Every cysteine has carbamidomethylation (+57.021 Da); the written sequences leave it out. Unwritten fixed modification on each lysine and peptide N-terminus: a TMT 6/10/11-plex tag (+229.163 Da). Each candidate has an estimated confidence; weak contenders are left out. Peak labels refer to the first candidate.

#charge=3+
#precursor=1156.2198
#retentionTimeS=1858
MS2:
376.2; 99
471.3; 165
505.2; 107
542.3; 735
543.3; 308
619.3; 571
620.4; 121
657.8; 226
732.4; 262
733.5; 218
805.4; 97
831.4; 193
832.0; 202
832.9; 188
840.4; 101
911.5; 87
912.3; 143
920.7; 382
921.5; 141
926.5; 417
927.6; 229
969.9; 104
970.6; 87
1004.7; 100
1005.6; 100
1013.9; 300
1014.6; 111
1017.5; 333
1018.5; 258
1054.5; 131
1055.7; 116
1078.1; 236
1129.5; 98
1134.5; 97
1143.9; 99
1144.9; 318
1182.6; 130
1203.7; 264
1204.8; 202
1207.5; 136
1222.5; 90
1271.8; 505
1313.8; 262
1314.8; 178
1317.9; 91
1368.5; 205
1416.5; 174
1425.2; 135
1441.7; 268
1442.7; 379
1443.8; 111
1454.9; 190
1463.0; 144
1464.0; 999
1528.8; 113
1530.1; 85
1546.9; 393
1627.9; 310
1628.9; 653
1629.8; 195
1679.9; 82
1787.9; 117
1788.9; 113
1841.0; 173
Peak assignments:
376.2 y1
471.3 b2
505.2 y2
542.3 b3
543.3 b3+i
619.3 y3
620.4 y3+i
732.4 y4
805.4 b13-18(2+)
831.4 y5 or y13-18(2+)
840.4 y13(2+)
911.5 y14-18(2+)
920.7 y14(2+)
926.5 b7
927.6 b7+i
969.9 y15(2+)
1013.9 y16(2+)
1017.5 y7
1018.5 y7+i
1054.5 b8
1129.5 y8-17
1134.5 y18-17(2+) or y18-18(2+)
1182.6 b9
1203.7 y9
1204.8 y9+i
1207.5 y19(2+)
1368.5 b23(2+)
1441.7 b11
1463.0 y24(2+)
1528.8 b12
1627.9 b13
1679.9 y13
1787.9 b14
1788.9 b14+i
Putative peptide: QLAPGMVQQMQSVCSDCNGEGEVINEK
Estimated probability: 0.99
Mods: only the fixed ones; Formula: C136[13C]8H238N38[15N]2O50S4; Calculated monoisotopic mass: 3465.6402 Da; Precursor error: -0.8 ppm; Matched intensity: 51%; Backbone bonds with an ion: 15 of 26; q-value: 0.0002; Protein match: DnaJ homolog subfamily A member 2 (DNAJA2, O60884); Species: Homo sapiens; Measured neutral mass: 3465.638 Da

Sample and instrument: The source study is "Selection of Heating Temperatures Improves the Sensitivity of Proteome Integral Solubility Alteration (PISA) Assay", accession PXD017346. The sample comes from Homo sapiens. Sample conditions: material: cell line lysate. The digestion used trypsin. Which instrument and fragmentation? Orbitrap Fusion and CID. Fragment tolerance: 0.5 m/z.